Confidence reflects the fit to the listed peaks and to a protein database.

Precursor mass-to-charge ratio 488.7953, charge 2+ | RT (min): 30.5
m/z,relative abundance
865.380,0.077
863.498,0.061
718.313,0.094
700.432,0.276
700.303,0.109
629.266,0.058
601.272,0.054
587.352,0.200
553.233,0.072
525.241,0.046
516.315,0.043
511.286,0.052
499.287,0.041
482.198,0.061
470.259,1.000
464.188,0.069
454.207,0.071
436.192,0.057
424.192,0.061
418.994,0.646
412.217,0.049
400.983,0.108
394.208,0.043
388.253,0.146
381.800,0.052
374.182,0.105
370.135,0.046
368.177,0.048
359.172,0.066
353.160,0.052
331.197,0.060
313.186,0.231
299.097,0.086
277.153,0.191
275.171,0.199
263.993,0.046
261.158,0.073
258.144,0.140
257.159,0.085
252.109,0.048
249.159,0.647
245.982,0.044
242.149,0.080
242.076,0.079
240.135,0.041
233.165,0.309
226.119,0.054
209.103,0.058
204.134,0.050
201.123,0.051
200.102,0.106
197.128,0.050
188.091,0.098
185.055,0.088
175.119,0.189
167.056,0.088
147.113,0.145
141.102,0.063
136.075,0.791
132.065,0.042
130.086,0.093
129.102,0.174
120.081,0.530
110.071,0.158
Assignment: LYLAQIQK
Match confidence: 50%
Not ruled out: LYLAQLQK 50%
Fragment assignments under the best match: immonium Y (136.075) | a2 (249.159) | y6 (700.432) | int(LAQ) (313.186) | y5 (587.352) | y2 (275.171) | b2 (277.153) | y1-H2O (129.102) | y3 (388.253) | y1 (147.113) | y2-NH3 (258.144) | y1-NH3 (130.086) | y2-H2O (257.159) | y7 (863.498) | y4 (516.315) | y4-NH3 (499.287)

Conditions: Digestion enzyme: trypsin. Spectra from Q Exactive, fragmentation method HCD.